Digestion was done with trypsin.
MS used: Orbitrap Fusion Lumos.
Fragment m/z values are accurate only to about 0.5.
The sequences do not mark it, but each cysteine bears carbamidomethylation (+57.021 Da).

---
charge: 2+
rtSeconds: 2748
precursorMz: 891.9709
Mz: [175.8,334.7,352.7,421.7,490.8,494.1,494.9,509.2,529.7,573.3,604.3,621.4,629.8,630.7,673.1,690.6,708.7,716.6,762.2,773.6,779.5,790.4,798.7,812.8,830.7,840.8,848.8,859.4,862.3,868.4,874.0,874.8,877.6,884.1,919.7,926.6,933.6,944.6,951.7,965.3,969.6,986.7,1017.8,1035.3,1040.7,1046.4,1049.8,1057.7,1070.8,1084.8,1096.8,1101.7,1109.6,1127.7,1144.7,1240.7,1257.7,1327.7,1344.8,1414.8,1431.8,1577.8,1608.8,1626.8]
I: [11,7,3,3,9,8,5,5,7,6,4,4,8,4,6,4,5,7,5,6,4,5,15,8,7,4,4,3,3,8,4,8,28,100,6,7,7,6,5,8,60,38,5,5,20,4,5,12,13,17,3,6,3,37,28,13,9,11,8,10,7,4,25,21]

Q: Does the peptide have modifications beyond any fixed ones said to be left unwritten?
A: The answer is no.

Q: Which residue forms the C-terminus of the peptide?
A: Arginine, i.e. R.

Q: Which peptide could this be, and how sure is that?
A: {"STYSSLSAPVSSVSVRR": "confident"}

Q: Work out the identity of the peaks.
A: 494.1 y9++, 509.2 b5-NH3, 621.4 b6-H2O, 673.1 y13++, 716.6 y14++, 779.5 b8-H2O, 790.4 y7, 969.6 y9-NH3, 986.7 y9, 1040.7 y10-NH3, 1057.7 y10, 1127.7 y11-NH3, 1144.7 y11, 1240.7 y12-NH3, 1257.7 y12, 1327.7 y13-NH3, 1344.8 y13, 1414.8 y14-NH3, 1431.8 y14, 1577.8 y15-NH3, 1608.8 b16